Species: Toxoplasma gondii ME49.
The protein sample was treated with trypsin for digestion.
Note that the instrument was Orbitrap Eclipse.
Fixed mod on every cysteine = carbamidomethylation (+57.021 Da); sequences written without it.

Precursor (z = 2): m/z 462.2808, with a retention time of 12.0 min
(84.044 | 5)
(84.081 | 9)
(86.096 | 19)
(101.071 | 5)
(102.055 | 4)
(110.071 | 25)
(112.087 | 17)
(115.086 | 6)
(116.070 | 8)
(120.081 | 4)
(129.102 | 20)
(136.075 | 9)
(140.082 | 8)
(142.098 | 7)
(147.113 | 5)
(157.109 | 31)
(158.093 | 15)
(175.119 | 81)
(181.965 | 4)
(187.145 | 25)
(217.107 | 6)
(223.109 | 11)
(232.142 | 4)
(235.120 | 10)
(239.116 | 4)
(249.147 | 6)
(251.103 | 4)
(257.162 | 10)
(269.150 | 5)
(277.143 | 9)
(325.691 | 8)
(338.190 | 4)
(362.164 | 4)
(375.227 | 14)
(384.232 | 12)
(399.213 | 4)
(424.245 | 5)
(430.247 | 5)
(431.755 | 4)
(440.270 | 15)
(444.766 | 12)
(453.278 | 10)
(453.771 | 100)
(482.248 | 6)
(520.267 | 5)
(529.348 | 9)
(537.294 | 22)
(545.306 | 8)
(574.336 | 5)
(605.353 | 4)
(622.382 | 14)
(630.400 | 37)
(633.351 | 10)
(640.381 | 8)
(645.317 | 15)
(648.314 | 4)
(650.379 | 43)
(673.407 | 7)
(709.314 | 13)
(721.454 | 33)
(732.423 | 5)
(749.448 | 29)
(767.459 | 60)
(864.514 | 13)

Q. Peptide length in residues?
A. The peptide is 8 residues long.

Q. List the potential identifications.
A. RHTAALVR [near certain]

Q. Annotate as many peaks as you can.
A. {"453.77": "prec-NH3 2+", "175.12": "y1", "767.46": "y7", "650.38": "b6", "630.40": "y6", "721.45": "a7", "157.11": "y1-H2O", "749.45": "b7", "110.07": "immonium H", "537.29": "b5", "86.10": "immonium L/I", "112.09": "immonium R-NH3", "158.09": "y1-NH3", "375.23": "b7 2+", "622.38": "a6", "384.23": "y7 2+", "633.35": "b6-NH3", "257.16": "y2-NH3", "453.28": "prec-H2O 2+", "529.35": "y5", "277.14": "b2-NH3", "325.69": "b6 2+", "269.15": "b5 2+", "520.27": "b5-NH3", "732.42": "b7-NH3", "239.12": "HT internal"}

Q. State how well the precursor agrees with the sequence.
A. Theoretical m/z = 462.2803, thus error = +1.0 ppm.

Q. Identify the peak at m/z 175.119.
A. Identity of m/z 175.119: y1 - the last residue (R), charge 1+.

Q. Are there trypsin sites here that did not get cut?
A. Uncut after R1; total 1.

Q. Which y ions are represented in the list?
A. y1, y5, y6 and y7.